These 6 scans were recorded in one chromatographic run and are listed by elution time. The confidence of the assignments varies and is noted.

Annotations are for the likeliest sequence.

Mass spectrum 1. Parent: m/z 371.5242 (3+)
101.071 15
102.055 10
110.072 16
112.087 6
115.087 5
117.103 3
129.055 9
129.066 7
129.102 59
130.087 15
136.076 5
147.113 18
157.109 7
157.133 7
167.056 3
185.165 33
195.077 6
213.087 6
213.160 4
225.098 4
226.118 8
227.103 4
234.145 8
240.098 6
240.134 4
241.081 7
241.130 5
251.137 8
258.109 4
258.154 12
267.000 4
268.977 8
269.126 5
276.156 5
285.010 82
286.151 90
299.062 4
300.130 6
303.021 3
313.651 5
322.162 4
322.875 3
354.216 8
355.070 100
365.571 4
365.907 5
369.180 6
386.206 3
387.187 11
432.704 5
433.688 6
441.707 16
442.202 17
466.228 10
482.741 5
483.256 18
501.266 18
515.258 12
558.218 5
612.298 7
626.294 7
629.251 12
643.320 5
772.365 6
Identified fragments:
101.071 Q immonium
102.055 a1
129.102 y1-H2O
130.087 y1-NH3
147.113 y1
241.081 b2-H2O
251.137 y4++
276.156 y2
369.180 b3-H2O
386.206 y3-H2O
387.187 b3
466.228 b4-H2O
483.256 y4-H2O
501.266 y4
612.298 b5
Best hit: EEKPQPQEK
Confidence in the match: near certain, 99%
Other contenders: none close

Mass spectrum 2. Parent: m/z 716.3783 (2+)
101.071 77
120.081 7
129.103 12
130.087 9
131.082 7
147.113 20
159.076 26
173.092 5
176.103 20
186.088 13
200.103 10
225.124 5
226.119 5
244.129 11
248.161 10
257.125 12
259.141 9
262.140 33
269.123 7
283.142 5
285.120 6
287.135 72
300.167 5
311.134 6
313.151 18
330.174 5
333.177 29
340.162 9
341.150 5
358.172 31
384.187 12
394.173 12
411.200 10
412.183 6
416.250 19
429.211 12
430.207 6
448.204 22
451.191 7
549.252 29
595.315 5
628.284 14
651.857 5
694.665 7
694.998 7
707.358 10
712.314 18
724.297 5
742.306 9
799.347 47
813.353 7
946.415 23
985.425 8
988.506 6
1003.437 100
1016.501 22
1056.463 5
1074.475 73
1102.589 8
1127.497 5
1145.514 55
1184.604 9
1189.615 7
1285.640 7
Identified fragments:
129.103 y1-H2O
130.087 y1-NH3
147.113 y1
225.124 b2-H2O
248.161 y2
416.250 y4
595.315 y12++
651.857 y13++
988.506 a10
1016.501 b10
1102.589 y11
1184.604 b12
1189.615 y12
1285.640 b13
Best hit: (ac)-SLSGASERSVPATK
Confidence in the match: very likely, 90%
Other contenders: none close

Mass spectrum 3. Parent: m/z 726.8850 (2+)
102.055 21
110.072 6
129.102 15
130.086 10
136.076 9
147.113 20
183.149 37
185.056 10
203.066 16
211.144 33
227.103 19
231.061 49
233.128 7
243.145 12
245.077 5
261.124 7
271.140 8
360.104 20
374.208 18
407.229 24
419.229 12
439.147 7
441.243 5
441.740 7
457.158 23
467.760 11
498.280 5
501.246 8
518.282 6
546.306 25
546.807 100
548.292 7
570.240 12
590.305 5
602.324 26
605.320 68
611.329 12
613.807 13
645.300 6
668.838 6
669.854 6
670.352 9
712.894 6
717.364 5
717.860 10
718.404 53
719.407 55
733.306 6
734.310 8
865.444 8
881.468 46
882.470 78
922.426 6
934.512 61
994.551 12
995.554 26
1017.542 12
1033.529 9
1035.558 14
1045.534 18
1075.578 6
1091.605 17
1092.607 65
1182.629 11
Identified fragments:
129.102 y1-H2O
130.086 y1-NH3
147.113 y1
243.145 a4
271.140 b4
419.229 y8++
467.760 y9++
501.246 b6-H2O
518.282 y10++
934.512 y9
1017.542 y10-H2O
1035.558 y10
1182.629 y11
Best hit: GGGVFTPGAAFSRTK
Confidence in the match: very likely, 90%
Other contenders: none close
Looks chimeric with: DDEPLYIGNRMK (2+, m/z 725.85): b2 231.061, b3 360.104, b4 457.158, b5 570.240, y5 605.320, y6 718.404, b6 733.306, y7 881.468, y8 994.551, y9 1091.605

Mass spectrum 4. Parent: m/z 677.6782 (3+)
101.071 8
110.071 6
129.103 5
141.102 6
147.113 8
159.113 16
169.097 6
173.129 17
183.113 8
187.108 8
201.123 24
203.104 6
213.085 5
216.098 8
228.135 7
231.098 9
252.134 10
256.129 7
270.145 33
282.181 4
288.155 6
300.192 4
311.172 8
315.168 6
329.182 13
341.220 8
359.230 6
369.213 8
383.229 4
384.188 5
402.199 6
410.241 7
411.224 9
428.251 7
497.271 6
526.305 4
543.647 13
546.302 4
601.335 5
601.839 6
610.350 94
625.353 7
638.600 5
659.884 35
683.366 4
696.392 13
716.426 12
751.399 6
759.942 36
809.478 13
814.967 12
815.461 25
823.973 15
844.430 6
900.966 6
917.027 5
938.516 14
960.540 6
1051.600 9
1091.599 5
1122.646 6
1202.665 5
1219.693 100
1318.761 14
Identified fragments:
110.071 H immonium
129.103 y1-H2O
147.113 y1
203.104 a2
213.085 b2-H2O
231.098 b2
751.399 y13++
844.430 y15++
900.966 y16++
Best hit: TELDAHFENLLARADSTK
Confidence in the match: toss-up, 60%
Other contenders: none close

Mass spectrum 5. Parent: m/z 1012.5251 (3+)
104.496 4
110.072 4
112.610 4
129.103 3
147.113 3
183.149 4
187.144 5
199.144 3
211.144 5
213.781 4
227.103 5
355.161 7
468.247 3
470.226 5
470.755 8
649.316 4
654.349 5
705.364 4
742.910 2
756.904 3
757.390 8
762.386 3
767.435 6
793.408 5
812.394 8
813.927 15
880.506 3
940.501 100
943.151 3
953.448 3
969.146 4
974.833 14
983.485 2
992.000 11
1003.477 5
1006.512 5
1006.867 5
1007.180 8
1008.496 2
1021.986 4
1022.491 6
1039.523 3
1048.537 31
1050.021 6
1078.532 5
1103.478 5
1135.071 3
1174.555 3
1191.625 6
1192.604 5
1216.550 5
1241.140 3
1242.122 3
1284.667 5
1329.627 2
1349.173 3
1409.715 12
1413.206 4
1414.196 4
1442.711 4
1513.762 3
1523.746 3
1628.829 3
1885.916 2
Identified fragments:
110.072 H immonium
129.103 y1-H2O
147.113 y1
183.149 a2
211.144 b2
227.103 int(PE)
355.161 int(PEQ)
468.247 b4
470.226 int(PTGVD)
470.755 y7++
654.349 b6
705.364 y12++
756.904 b14++
762.386 y13++
767.435 b7
813.927 b15++
880.506 b8
940.501 y7
953.448 y17++
974.833 y26+++
1006.512 p-H2O+++
1021.986 y18++
1022.491 y18++ M+1
1039.523 b20-H2O++
1048.537 b20++
1078.532 y19++
1135.071 y20++
1191.625 y21++
1241.140 y22++
1284.667 y23++
1409.715 y12
1413.206 y25++
1523.746 y13
Best hit: IPEQSVLLLHACAHNPTGVDPRPEQWK
Confidence in the match: very likely, 90%
Other contenders: none close

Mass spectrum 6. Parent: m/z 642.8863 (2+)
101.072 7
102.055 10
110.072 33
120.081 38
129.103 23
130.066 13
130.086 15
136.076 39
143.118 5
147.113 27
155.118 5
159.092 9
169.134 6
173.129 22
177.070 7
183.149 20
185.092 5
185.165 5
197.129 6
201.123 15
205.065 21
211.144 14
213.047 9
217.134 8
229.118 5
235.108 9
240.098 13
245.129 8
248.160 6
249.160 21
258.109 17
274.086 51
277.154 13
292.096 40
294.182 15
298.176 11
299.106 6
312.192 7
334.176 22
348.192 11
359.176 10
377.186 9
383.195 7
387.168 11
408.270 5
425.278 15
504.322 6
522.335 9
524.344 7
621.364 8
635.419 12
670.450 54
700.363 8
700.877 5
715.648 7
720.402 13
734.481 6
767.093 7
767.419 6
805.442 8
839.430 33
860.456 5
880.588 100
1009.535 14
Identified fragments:
129.103 y1-H2O
130.086 y1-NH3
147.113 y1
177.070 a2
205.065 b2
274.086 b3-H2O
292.096 b3
294.182 int(IPT-H2O)
298.176 int(SIP)
312.192 int(IPT)
387.168 b4-H2O
425.278 int(IPTI)
524.344 int(PTIIV)
670.450 y6
880.588 y8
Best hit: TCSIPIPTIIVK
Confidence in the match: very likely, 90%
Other contenders: none close

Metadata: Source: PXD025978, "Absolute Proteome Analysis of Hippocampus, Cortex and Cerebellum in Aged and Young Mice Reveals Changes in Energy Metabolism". Source species: Mus musculus. The sample: strain: C57BL/10J; extract: SDS lysate, MED FASP LysC and trypsin digest. Peptides were generated by digestion with trypsin. Spectra were recorded on Q Exactive HF using HCD fragmentation.